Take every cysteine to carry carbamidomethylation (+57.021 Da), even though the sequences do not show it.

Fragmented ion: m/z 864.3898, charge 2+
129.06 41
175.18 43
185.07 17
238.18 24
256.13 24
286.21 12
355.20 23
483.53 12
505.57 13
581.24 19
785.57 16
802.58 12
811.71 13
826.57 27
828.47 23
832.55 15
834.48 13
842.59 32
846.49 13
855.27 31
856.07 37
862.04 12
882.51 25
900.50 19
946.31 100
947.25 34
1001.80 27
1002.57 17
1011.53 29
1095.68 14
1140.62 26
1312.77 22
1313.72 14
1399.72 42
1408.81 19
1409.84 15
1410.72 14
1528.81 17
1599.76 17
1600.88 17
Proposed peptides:
- KAESGDEETSLSFGDR (99%)
PTMs: none
Precursor mass error: +0.3 ppm
Cleavages seen: 9 of 15
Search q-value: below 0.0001
Protein: EF hand domain-containing protein (TGME49_227800, S8GFP6)
Measured neutral mass: 1726.765 Da
Assigned peaks: y1 at 175.18, y13 at 1399.72, prec-H2O²⁺ at 855.27, y9 at 1011.53, y10 at 1140.62, y8 at 882.51, b8-H2O at 828.47, y12 at 1312.77, y5 at 581.24, y15 at 1599.76, y15+i at 1600.88, y14 at 1528.81, y12+i at 1313.72, b8 at 846.49

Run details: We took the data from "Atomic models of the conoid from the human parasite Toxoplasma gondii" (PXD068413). The material is from Toxoplasma gondii. Protease used: trypsin. MS instrument: Orbitrap Eclipse. Fragment tolerance: 0.5 m/z.